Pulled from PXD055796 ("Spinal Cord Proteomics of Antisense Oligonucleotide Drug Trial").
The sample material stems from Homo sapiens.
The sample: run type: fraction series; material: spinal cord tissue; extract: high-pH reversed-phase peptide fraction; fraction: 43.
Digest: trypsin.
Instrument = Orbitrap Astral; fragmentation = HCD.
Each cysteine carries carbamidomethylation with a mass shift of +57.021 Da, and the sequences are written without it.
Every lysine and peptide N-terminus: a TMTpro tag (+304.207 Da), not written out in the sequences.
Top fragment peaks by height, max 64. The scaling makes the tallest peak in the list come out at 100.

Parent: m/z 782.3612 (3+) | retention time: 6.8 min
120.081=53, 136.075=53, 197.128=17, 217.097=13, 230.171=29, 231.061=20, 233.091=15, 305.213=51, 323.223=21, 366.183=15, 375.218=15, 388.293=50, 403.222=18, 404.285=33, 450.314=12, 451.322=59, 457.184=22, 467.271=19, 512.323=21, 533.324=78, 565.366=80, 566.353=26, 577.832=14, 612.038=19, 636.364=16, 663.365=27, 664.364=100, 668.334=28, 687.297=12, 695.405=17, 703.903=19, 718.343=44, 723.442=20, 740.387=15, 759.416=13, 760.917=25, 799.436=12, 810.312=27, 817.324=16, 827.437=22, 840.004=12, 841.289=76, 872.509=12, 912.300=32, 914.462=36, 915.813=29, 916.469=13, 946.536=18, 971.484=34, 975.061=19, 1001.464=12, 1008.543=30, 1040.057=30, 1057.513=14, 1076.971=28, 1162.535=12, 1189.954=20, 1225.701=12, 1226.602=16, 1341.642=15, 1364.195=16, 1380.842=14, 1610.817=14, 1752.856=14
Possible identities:
  VEMYSGSDDDDDFNK (99%)
Theoretical neutral mass: 2344.0662 Da | Precursor mass error: -1.9 ppm | From protein: Eukaryotic translation initiation factor 5B (EIF5B, O60841) | Observed mass: 2344.062 Da | Stretches of unproven order: S7-D9, D10-F13
Assignments:
m/z 120.081: immonium F
m/z 136.075: immonium Y
m/z 305.213: tag ion
m/z 404.285: b1
m/z 451.322: y1
m/z 533.324: b2
m/z 565.366: y2
m/z 636.364: a3
m/z 664.364: b3
m/z 695.405: y3-NH3
m/z 799.436: a4
m/z 827.437: b4
m/z 914.462: b5
m/z 971.484: b6
m/z 1057.513: y6